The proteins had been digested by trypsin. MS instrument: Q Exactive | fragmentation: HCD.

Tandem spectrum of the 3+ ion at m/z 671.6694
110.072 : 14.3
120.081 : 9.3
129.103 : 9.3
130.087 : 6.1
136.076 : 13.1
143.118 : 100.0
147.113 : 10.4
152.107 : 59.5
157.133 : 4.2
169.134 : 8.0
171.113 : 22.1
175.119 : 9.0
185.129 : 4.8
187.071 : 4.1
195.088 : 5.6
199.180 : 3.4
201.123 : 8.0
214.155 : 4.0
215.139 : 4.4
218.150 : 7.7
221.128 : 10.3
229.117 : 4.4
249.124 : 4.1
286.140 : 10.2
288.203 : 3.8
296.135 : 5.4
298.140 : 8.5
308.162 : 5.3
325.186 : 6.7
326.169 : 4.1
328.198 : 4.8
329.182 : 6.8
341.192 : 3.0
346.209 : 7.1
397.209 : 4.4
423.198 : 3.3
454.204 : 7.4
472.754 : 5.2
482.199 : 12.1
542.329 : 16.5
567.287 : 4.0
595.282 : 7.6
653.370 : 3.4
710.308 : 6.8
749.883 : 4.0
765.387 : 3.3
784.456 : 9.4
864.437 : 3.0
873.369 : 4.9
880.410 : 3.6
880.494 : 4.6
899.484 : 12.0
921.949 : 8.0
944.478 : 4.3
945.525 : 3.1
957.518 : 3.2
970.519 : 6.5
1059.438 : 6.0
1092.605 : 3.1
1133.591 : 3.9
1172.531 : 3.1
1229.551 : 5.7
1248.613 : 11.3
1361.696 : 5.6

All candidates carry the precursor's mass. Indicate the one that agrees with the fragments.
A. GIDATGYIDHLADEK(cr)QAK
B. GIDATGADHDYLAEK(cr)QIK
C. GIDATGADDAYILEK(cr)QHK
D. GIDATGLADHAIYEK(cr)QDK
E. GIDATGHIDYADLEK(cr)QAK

Candidate E.

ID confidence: 90%
Labelled peaks: immonium H 110.072 | y1-H2O 129.103 | y1-NH3 130.087 | immonium Y 136.076 | a2 143.118 | y1 147.113 | b2 171.113 | int DA 187.071 | int GH 195.088 | y2-NH3 201.123 | y2 218.150 | int ID 229.117 | b3 286.140 | int TGH 296.135 | int EK(cr)-H2O 308.162 | int K(cr)Q 325.186 | int EK(cr) 326.169 | y3-H2O 328.198 | y3-NH3 329.182 | y3 346.209 | int GHID 423.198 | y4 542.329 | y12^2 749.883 | b8 765.387 | y6 784.456 | y15^2 864.437 | b9 880.410 | y7 899.484 | y16^2 921.949 | y8 970.519 | y9 1133.591 | b12 1229.551 | y10 1248.613 | y11 1361.696